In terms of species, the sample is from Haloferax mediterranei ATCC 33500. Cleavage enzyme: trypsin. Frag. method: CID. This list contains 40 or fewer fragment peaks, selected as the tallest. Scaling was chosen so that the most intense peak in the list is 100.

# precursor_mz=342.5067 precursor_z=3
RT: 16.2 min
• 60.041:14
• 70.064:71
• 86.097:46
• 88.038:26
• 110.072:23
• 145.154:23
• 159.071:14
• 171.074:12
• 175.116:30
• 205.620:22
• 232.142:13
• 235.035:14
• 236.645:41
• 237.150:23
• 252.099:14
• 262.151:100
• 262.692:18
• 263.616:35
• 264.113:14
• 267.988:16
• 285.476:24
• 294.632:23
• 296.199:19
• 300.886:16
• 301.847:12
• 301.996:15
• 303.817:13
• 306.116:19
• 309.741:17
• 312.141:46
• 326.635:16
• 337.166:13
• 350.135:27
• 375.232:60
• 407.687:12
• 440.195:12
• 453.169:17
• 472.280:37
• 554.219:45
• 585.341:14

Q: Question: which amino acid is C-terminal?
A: R, that is, arginine.

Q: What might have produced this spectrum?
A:
- DAHETPLSR (high)

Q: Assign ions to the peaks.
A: y1 175.116, y2 262.151, y3 375.232, y4 472.280, y4²⁺ 236.645, b4 453.169, b5 554.219, b3-H2O 306.116, a1 88.038, imm P 70.064, imm L/I 86.097, imm H 110.072

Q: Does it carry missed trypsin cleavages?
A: It has none.

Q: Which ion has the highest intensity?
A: For m/z 262.151, the assignment is y2: the last 2 residues (SR), charge 1+.

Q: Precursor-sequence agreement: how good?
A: The error is +4.4 ppm, given a calculated m/z of 342.5052.